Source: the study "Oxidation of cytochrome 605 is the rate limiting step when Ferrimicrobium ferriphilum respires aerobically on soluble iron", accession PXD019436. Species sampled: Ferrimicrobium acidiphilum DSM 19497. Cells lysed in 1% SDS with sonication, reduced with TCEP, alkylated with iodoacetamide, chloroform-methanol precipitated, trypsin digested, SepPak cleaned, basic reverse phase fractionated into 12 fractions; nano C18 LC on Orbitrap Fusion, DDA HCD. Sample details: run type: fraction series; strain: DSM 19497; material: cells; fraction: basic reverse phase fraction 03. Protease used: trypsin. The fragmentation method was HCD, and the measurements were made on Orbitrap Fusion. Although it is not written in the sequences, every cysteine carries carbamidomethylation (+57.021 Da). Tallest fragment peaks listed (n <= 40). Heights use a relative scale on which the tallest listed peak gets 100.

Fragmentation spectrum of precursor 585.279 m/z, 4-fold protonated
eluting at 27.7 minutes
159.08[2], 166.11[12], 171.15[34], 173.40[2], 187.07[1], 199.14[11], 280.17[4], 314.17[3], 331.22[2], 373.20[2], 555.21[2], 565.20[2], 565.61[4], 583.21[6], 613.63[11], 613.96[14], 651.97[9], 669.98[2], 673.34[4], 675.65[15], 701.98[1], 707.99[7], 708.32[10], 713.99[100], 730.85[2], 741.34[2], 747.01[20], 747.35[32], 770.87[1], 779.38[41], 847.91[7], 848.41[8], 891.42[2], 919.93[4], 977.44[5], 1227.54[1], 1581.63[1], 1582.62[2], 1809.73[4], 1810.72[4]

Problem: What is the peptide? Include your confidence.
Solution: VVDADGSHPDLTQEEADLDRR
Conf.: very strong

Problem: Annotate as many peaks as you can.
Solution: 159.08: int. DA-CO | 166.11: y2++ | 171.15: a2 | 187.07: int. DA | 199.14: b2 | 280.17: y4++ | 314.17: b3 | 331.22: y2 | 373.20: y6++ | 565.61: y14+++ | 613.63: y16+++ | 613.96: y16+++ M+1 | 651.97: y17+++ | 673.34: y11++ | 675.65: y18+++ | 713.99: y19+++ | 730.85: y12++ | 747.01: y20+++ | 747.35: y20+++ M+1 | 770.87: y13-NH3++ | 779.38: y13++ | 847.91: y14++ | 848.41: y14++ M+1 | 891.42: y15++ | 919.93: y16++ | 977.44: y17++

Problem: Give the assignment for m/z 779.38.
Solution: m/z 779.38 is y13++: the last 13 residues (PDLTQEEADLDRR), charge 2+.

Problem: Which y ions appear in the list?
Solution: y2, y4, y6, y11, y12, y13, y14, y15, y16, y17, y18, y19 and y20.

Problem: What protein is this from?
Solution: Copper-sensing transcriptional repressor CsoR (csoR, A0A0D8FYY4), residues 15 to 35.